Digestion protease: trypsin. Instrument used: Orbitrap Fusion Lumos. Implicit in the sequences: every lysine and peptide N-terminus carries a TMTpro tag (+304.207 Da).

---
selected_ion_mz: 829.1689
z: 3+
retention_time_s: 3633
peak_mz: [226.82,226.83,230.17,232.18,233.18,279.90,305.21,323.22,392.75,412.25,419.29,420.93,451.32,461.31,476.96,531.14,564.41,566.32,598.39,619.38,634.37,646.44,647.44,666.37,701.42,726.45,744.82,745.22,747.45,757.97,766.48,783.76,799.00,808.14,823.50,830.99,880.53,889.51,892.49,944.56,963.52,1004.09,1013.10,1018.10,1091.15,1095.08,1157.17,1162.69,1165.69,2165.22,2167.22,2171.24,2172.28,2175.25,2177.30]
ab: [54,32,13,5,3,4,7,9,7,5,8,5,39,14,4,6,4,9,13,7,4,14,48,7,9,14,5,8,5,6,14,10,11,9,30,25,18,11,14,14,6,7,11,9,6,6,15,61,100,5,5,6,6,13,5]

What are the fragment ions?
intact tag = 305.21, y1 = 451.32, b1 = 461.31, y2 = 598.39, y3 = 726.45, b8-NH3^2 = 757.97, b8^2 = 766.48, y8^2 = 799.00, p-NH3^3 = 823.50, b9^2 = 830.99, b10^2 = 880.53, b5 = 889.51, b11^2 = 944.56, y12-H2O^2 = 1004.09, y12^2 = 1013.10, b12^2 = 1018.10

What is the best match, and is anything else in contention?
  RPTTEPLKEVQFK	0.99